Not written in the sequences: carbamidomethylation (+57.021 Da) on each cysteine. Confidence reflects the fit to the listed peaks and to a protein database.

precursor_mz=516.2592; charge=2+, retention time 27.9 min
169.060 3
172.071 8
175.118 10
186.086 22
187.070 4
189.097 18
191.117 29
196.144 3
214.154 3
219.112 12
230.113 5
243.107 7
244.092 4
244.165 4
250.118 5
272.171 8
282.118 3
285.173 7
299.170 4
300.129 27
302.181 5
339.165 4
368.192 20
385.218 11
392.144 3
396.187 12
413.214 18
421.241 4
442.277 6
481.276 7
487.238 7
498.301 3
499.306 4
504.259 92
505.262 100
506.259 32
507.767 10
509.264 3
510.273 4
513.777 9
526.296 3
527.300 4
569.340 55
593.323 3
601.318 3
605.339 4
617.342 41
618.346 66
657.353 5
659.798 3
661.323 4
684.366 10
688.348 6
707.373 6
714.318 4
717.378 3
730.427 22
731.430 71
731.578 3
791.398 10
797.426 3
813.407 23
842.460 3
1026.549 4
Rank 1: AFEDPSIPR
Est. probability: 98%
Elemental formula: C46H70N12O15
Error: -4.4 ppm
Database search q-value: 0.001
Cleavage: one end was not made by the enzyme
Residues whose order the peaks leave open: A1-F2, P5-I7
Ions assigned:
y1	175.12
y2	272.17
y5	569.34
y5²⁺	285.17
y6	684.37
y7	813.41
b2	219.11
a2	191.12

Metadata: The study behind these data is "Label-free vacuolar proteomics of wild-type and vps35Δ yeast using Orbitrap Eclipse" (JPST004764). The sample was obtained from Saccharomyces cerevisiae. The study asks which proteins, especially retromer cargoes, accumulate in the vacuole when the retromer subunit Vps35 is missing. Vacuoles were isolated from wild-type and vps35 deletion budding yeast grown to stationary phase and compared by label-free proteomics. The peptides result from digestion with trypsin. The instrument was Orbitrap Eclipse, and the fragmentation method was HCD.